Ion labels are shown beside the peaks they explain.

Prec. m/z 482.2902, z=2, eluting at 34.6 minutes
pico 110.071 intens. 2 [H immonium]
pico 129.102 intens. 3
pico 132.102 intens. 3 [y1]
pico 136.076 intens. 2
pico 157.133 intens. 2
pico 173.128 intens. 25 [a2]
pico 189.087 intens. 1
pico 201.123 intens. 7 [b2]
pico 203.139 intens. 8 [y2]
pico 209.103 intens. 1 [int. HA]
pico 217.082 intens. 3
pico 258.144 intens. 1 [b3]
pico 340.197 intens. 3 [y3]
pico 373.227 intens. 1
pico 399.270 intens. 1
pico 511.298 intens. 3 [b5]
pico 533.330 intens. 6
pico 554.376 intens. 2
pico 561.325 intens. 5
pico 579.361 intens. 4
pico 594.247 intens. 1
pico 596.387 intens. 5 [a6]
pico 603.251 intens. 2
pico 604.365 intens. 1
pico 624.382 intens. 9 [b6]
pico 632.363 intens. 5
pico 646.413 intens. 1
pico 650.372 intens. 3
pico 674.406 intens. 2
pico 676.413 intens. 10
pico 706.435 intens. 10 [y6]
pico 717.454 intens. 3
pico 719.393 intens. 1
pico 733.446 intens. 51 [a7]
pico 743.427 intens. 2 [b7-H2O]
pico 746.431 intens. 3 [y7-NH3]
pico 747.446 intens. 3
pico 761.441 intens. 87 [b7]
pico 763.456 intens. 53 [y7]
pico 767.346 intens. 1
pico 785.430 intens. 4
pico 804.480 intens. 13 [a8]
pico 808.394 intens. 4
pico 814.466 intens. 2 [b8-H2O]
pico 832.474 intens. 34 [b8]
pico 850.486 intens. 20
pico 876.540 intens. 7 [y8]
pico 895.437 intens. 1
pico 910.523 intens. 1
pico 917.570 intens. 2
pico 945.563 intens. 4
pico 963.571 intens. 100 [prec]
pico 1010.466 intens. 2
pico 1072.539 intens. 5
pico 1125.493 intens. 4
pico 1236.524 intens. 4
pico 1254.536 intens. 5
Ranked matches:
1. SLGPRIHAL, very strong
Calculated monoisotopic mass: 962.5661 Da
Precursor error: -0.3 ppm
Matched intensity: 78%
Bonds covered: 7 of 8
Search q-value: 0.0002
From protein: Cyclin-dependent kinase 17 (CDK17, Q00537)
Location: 475-483
Taxon: Homo sapiens

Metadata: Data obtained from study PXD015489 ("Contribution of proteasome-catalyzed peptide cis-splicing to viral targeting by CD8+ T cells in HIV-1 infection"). Species: Homo sapiens. Cells lysed, HLA-I complexes immunoprecipitated with W6/32, peptides acid-eluted, RP-HPLC fractionated (odd/even pools without beta2-microglobulin), label-free LC-MS/MS on Orbitrap Fusion Lumos with de novo sequencing. Sample details: strain: C8166; material: T cell line cells; treatment: uninfected; extract: HLA class I-bound peptides (W6/32 immunoprecipitation). Enzyme: none (no digestion step). Which instrument? Orbitrap Fusion Lumos.